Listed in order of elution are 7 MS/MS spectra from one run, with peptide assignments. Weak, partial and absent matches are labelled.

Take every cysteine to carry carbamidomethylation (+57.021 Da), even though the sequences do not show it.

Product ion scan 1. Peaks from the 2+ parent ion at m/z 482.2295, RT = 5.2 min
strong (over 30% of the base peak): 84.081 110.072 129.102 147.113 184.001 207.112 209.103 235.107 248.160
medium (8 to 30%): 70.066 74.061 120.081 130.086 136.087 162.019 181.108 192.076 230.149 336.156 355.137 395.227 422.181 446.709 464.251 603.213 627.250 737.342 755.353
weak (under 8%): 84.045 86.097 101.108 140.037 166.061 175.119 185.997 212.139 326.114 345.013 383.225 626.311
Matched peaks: y1 +K (147.113), y2 +T (248.160), y5 +NE(+21.98)I (626.311), y6 +E (755.353), y7(2+) +H (446.709), b2 +AH (209.103), b5 +ENE(+21.98) (603.213), y1-H2O (129.102), y1-NH3 (130.086), y2-H2O (230.149), y6-H2O (737.342), a2 (181.108), T immonium (74.061), E-H2O immonium (84.045), K-NH3 immonium (84.081), L/I immonium (86.097), K immonium (101.108), H immonium (110.072)
Suggested sequence: AHENEITK with a sodium ion in place of a proton (+21.982 Da); the site is not settled (prob. 90%)
Measured neutral mass: 962.444 Da

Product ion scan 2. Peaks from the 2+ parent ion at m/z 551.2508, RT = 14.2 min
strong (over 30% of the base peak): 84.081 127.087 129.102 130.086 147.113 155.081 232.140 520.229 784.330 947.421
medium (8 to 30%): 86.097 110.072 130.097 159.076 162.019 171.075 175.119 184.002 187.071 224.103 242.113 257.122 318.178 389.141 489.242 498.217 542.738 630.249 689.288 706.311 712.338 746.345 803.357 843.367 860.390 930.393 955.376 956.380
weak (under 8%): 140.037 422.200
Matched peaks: y1 +K (147.113), y3 +GN (318.178), y7 (706.311), y8 +P (803.357), y9 +G (860.390), y10 +S (947.421), b2 +GP (155.081), b3 +S (242.113), b9 (784.330), b11 +GN (955.376), y1-H2O (129.102), y1-NH3 (130.086), y7-NH3 (689.288), y9-NH3 (843.367), y10-NH3 (930.393), b3-H2O (224.103), a2 (127.087), precursor-NH3(2+) (542.738), PGPD(+21.98) internal (389.141), K-NH3 immonium (84.081)
Suggested sequence: GPSGPPGPDGNK, carrying a sodium ion in place of a proton (+21.982 Da) at an undetermined site (prob. 90%)
Measured neutral mass: 1100.487 Da

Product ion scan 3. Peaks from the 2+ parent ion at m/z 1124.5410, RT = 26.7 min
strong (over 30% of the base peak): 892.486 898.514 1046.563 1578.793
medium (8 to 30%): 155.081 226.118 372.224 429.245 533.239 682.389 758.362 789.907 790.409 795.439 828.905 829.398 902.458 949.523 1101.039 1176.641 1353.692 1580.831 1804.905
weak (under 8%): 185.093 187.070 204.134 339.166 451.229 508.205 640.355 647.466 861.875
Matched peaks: y2 +GK (204.134), y4 +PA (372.224), y5 +G (429.245), y8 +GPV (682.389), y9 +P(+15.99) (795.439), y10 +P (892.486), y12 +PG (1046.563), y15 +P(+15.99)GH (1353.692), y18 +PGA (1578.793), y18(2+) (789.907), y21(2+) +PGA (902.458), b2 +GE (187.070), PG internal (155.081), SP internal (185.093), PGA internal (226.118), PGAP(+15.99) internal (339.166), PGAPGA internal (451.229), y18(2+) isotope (790.409)
Suggested sequence: GENGSPGAPGAP(+15.99)GHPGPP(+15.99)GPVGPAGK (prob. 35%)
Measured neutral mass: 2247.067 Da

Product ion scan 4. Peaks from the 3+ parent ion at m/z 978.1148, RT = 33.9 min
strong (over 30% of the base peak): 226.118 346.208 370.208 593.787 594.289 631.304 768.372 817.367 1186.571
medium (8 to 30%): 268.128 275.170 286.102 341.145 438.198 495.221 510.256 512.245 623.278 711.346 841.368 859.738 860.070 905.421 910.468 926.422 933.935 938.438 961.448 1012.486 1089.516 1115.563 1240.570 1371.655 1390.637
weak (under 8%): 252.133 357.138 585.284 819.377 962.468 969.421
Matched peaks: y3 +GAK (275.170), y4 +A (346.208), y7 +P(+15.99)GD (631.304), y9 +GE (817.367), y13 (1186.571), y13(2+) (593.787), y15 +GQ (1371.655), b4 (341.145), b5 +P (438.198), GPA internal (226.118), PGP internal (252.133), GPP(+15.99) internal (268.128), P(+15.99)GD internal (286.102), P(+15.99)GAD internal (357.138), P(+15.99)GAK internal (370.208), y13(2+) isotope (594.289)
Suggested sequence: GEPGPP(+15.99)GPAGFAGPP(+15.99)GADGQP(+15.99)GAKGEP(+15.99)GDAGAK (prob. 25%)
Measured neutral mass: 2931.323 Da

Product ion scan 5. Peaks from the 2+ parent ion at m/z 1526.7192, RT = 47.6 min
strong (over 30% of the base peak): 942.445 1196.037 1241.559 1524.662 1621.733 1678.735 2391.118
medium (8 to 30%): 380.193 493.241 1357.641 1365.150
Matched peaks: y10 (942.445), y13 +P(+15.99)GE (1241.559), y16 +PGE (1524.662), y17 +P (1621.733), y18 +G (1678.735), b15-NH3 (1357.641), PGPQ internal (380.193), P(+15.99)GPPGA internal (493.241)
Suggested sequence: GLP(+15.99)GPPGAPGPQGFQGPPGEP(+15.99)GEP(+15.99)GASGPMGPR (prob. 25%)
Measured neutral mass: 3051.424 Da

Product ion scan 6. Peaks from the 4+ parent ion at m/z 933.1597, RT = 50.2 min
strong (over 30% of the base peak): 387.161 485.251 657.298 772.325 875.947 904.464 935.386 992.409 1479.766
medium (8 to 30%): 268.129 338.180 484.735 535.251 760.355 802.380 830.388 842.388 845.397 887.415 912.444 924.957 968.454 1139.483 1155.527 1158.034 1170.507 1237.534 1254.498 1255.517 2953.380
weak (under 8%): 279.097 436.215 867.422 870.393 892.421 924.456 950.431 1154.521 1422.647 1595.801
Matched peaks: nothing assigned
Suggested sequence: not identified
Measured neutral mass: 3728.610 Da

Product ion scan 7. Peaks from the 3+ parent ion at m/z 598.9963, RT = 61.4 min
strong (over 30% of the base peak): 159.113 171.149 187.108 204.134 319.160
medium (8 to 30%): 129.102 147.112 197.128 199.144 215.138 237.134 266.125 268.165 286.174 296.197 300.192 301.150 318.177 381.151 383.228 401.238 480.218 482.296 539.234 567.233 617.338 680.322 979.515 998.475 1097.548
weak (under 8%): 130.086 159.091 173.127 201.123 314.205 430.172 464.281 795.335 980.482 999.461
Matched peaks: y1 +K (147.112), y2 +G (204.134), y3 +N(+0.98) (319.160), y8 (998.475), y9 +V (1097.548), b2 +VV (199.144), b3 +S (286.174), y1-H2O (129.102), y1-NH3 (130.086), y2-NH3 (187.108), y5-NH3(2+) (301.150), b3-H2O (268.165), a2 (171.149), TV-CO internal (173.127), LT-H2O internal (197.128), TV internal (201.123), LT internal (215.138), VH internal (237.134), HQ internal (266.125), VLT-H2O internal (296.197), SVL internal (300.192), VLT internal (314.205), HQD internal (381.151), SVLT internal (401.238), QDW internal (430.172), VHQD internal (480.218), HQDW internal (567.233), W immonium (159.091)
Suggested sequence: VVSVLTVVHQDWLN(+0.98)GK (prob. 60%); alternatively VVSVLTVVHQ(+0.98)DWLNGK (prob. 25%)
The site of the modification is ambiguous.
Measured neutral mass: 1793.967 Da

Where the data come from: The biological source of the sample is Homo sapiens. Peptides were generated by digestion with trypsin. Acquisition instrument: LTQ Orbitrap Velos.